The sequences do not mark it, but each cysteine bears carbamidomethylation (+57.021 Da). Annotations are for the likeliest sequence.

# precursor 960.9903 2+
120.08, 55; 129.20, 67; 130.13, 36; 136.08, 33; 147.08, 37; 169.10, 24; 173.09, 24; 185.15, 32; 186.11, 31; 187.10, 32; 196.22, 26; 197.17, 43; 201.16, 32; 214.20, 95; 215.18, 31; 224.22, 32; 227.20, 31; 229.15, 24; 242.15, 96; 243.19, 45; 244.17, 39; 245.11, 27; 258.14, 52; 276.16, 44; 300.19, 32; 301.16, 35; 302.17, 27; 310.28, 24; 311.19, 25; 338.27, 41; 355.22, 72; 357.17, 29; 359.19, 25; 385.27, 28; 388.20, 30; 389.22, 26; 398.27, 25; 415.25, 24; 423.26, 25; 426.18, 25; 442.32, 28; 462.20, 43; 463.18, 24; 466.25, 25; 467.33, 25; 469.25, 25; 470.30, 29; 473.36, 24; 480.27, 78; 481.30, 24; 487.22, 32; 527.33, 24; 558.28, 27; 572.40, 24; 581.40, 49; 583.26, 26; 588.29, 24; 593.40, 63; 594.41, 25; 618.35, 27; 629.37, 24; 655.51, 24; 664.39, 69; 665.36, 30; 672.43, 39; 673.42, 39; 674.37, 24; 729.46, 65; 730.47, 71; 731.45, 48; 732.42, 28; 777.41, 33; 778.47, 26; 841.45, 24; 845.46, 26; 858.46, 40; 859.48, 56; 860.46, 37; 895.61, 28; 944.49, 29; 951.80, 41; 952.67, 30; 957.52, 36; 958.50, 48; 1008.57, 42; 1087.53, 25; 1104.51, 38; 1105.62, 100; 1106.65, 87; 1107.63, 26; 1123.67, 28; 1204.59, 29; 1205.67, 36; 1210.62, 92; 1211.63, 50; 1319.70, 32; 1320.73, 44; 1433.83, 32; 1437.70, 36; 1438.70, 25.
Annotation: y1 at 147.08; y2 at 276.16; y3 at 423.26; y4 at 480.27; y5 at 593.40; y6 at 664.39; y7 at 777.41; y9 at 1008.57; y10 at 1123.67; y11 at 1210.62; y14 at 1437.70; b2 at 242.15; b3 at 355.22; b3-NH3 at 338.27; b4-H2O at 466.25; a2 at 214.20; precursor-H2O 2+ at 951.80; imm. F at 120.08; y4 M+1 at 481.30; y5 M+1 at 594.41; y6 M+1 at 665.36; y11 M+1 at 1211.63; y14 M+1 at 1438.70
Hits:
1) QLIEGGISDCALALGFEK: firm
Bond coverage: 13 of 17
Protein match: Sterol carrier protein 2 (A0A913X1P3)
Protein's organism: Exaiptasia diaphana

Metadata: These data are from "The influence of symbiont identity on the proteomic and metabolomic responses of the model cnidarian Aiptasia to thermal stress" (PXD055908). The sample comes from Exaiptasia diaphana. The peptides result from digestion with trypsin. Instrument used: Orbitrap Fusion Lumos. Fragmentation used: HCD. Fragment m/z values are accurate only to about 0.5.